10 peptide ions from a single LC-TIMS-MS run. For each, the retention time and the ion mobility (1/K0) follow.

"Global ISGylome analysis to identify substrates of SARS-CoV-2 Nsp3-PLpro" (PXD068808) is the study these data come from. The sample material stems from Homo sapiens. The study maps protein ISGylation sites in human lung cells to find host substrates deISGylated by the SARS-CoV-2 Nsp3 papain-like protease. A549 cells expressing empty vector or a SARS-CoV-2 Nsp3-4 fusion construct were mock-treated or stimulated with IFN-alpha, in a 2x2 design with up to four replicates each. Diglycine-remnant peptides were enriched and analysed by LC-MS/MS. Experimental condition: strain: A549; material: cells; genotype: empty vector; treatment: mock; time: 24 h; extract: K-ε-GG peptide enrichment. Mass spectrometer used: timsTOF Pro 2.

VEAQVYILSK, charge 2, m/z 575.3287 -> 1/K0 0.889, RT 32.7 min
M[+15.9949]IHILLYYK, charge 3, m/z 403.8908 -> 1/K0 0.741, RT 35.8 min
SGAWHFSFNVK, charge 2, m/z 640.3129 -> 1/K0 0.895, RT 36.8 min
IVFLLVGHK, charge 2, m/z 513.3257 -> 1/K0 0.822, RT 37.4 min
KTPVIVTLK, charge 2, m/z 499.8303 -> 1/K0 0.800, RT 27.1 min
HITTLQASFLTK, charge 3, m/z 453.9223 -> 1/K0 0.757, RT 32.9 min
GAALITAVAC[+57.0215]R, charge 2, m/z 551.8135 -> 1/K0 0.827, RT 31.8 min
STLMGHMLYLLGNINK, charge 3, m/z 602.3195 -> 1/K0 0.837, RT 48.3 min
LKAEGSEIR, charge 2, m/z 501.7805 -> 1/K0 0.800, RT 17.0 min
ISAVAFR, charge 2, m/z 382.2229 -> 1/K0 0.709, RT 27.1 min